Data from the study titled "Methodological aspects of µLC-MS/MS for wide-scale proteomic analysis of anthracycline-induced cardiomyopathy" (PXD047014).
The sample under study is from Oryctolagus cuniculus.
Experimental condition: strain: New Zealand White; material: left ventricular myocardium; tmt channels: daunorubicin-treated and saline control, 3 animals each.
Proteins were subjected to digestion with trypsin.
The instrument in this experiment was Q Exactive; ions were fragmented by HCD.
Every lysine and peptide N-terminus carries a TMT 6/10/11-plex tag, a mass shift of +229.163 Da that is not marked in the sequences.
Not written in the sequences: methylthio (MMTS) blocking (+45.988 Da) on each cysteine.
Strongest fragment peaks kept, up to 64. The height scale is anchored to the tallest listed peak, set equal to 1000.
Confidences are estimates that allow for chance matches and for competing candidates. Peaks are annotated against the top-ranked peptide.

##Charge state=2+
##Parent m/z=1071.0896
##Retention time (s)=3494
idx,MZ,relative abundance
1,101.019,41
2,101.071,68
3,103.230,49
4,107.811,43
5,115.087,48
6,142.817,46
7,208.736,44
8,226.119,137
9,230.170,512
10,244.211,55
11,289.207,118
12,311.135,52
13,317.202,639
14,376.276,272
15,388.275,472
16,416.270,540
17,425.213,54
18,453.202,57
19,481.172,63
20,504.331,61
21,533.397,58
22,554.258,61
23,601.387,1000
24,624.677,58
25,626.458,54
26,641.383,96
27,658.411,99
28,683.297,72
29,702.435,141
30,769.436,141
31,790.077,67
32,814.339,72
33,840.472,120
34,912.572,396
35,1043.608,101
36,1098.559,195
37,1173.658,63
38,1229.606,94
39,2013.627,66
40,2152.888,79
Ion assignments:
ion	m/z
y1 +K	376.276
y2 +Q	504.331
y3 +P	601.387
y4 +T	702.435
y6 +PL	912.572
y7 +M	1043.608
b1 +S	317.202
b2 +V	416.270
b4 +PQ	641.383
b5 +Q	769.436
b6 +A	840.472
b8 +EE	1098.559
b9 +M	1229.606
a1	289.207
a2	388.275
int PQ	226.119
int PQQA	425.213
int PQQAE	554.258
int PQQAEE	683.297
imm(Q)	101.071
whole tag	230.170
Putative peptide: SVPQQAEEMPLTPQK
Probability: 99%
PTMs: only the fixed ones | Error: +2.0 ppm